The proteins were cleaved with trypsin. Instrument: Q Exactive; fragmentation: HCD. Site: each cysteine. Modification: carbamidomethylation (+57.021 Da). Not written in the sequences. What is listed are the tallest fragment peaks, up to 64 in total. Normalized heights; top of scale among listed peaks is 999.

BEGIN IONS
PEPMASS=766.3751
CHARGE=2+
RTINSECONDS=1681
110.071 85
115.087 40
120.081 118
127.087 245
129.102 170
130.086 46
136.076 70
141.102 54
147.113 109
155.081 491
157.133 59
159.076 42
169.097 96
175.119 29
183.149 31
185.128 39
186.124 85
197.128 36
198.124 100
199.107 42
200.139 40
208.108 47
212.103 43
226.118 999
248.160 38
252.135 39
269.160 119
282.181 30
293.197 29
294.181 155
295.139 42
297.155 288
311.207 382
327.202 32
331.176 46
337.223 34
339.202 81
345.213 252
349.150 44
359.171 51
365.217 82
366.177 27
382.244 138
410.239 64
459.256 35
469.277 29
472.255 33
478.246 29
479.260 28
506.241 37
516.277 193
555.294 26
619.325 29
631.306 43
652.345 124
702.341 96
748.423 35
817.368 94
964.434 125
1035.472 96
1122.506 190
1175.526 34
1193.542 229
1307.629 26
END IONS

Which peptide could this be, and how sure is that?
GPAIASAFDADGNPTK
Assignment confidence: high, 99%

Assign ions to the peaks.
226.118 is b3, 155.081 is b2, 311.207 is a4, 345.213 is y3, 127.087 is a2, 1193.542 is y12, 516.277 is y5, 1122.506 is y11, 129.102 is y1-H2O, 382.244 is a5, 964.434 is y9, 120.081 is immonium F, 147.113 is y1, 198.124 is a3, 702.341 is y7, 169.097 is internal PA, 1035.472 is y10, 817.368 is y8, 339.202 is b4, 410.239 is b5, 157.133 is internal AI-CO, 141.102 is internal PA-CO, 208.108 is b3-H2O, 130.086 is y1-NH3, 212.103 is internal NP, 631.306 is y6, 199.107 is internal PT, 159.076 is internal AS, 185.128 is internal AI, 248.160 is y2, 459.256 is y4, 1175.526 is y12-H2O, 327.202 is y3-H2O, 282.181 is internal PAI, 479.260 is b6-H2O

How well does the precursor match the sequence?
Computed m/z 766.3730, giving +2.7 ppm error.

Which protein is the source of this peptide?
Glycine--tRNA ligase beta subunit (glyS, B6EGT3), residues 73 to 88.

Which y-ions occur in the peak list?
y1, y2, y3, y4, y5, y6, y7, y8, y9, y10, y11 and y12.

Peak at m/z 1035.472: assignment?
The ion y10 accounts for m/z 1035.472: the last 10 residues (AFDADGNPTK), charge 1+.